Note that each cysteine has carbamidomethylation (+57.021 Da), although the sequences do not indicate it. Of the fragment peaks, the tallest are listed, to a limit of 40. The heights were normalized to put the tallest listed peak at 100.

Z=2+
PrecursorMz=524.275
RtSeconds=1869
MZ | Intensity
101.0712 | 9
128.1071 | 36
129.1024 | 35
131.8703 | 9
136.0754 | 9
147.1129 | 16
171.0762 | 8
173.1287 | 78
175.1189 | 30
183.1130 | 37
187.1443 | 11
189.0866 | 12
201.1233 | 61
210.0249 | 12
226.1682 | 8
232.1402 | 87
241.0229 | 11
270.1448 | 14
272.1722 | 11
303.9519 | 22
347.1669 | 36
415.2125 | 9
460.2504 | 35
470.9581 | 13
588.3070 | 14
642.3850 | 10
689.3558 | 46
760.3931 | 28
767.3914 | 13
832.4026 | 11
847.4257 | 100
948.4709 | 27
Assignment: VTSATQLN[Deamidated]GR [0.99]
Modifications: deamidation on N8; Formula: C42H74N14O17; Matched intensity: 72%; Bonds covered: 8 of 9; Organism: Mus musculus
Fragment annotation: 175.1189 y1; 232.1402 y2; 347.1669 y3; 460.2504 y4; 689.3558 y6; 760.3931 y7; 847.4257 y8; 948.4709 y9; 201.1233 b2; 415.2125 y8-H2O^2; 183.1130 b2-H2O; 270.1448 b3-H2O; 173.1287 a2; 171.0762 int. TS-H2O; 189.0866 int. TS; 101.0712 imm Q

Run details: The sample was sourced from Mus musculus. The study seeks RNA-binding proteins that prefer m6A-modified RNA, using a biotinylated RNA bait from a known m6A site in the Dlg4 (PSD-95) mRNA 3'-UTR. Lysates of a mouse hippocampal cell line were pulled down with m6A-RNA, unmodified A-RNA or no RNA, and the eluates were compared by proteomics. Sample details: strain: mHippoE-2; material: hippocampal cell line lysate; extract: RNA pulldown, streptavidin-agarose, biotin elution. The proteins underwent trypsin digestion. Recorded on Q Exactive HF.